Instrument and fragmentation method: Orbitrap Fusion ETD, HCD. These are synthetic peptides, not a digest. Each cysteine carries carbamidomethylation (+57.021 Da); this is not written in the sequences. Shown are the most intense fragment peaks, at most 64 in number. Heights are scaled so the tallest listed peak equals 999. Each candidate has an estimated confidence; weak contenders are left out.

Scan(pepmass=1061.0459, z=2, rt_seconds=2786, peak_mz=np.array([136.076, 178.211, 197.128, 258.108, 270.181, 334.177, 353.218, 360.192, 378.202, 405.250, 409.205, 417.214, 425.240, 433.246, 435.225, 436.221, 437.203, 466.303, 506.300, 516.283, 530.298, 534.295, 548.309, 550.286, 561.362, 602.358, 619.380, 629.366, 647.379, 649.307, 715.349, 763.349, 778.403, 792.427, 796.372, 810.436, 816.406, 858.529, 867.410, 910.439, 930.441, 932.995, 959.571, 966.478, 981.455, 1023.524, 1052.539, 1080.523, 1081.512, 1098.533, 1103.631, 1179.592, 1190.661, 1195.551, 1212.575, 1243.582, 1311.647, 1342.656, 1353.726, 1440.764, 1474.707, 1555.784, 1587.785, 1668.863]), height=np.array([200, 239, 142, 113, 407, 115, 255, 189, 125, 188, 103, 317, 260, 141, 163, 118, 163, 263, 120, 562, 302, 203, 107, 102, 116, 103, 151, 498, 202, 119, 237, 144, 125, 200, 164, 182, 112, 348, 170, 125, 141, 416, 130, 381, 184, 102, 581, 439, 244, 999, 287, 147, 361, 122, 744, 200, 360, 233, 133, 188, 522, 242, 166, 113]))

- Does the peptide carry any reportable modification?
  The answer is no.

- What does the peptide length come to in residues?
  The peptide is 20 residues long.

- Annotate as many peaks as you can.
  y7 = 715.35, y8 = 816.41, y9 = 930.44, y11 = 1098.53, y12 = 1212.58, y13 = 1311.65, y14 = 1474.71, y15 = 1587.79, b3 = 270.18, b4 = 433.25, b5 = 534.30, b6 = 647.38, b7 = 810.44, y11-H2O = 1080.52, y11-NH3 = 1081.51, y12-NH3 = 1195.55, b5-H2O = 516.28, b6-H2O = 629.37, b7-H2O = 792.43, a4 = 405.25, a5 = 506.30, a6 = 619.38, parent-NH3^2+ = 1052.54, internal GLY = 334.18, internal LYT-H2O = 360.19, internal LYT = 378.20, internal GLYT = 435.23, internal PANTHQ = 649.31, Imm-Y = 136.08

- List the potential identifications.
  1) VGLYTIYVNPANTHQFAVGG, probability 99%

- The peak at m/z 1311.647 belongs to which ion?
  The peak at m/z 1311.647 is the ion y13, which here means the last 13 residues (VNPANTHQFAVGG), charge 1+.

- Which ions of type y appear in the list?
  y7, y8, y9, y11, y12, y13, y14 and y15.

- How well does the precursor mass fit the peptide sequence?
  m/z calculated: 1061.0418. Resulting error: +3.8 ppm.

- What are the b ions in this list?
  b3, b4, b5, b6 and b7.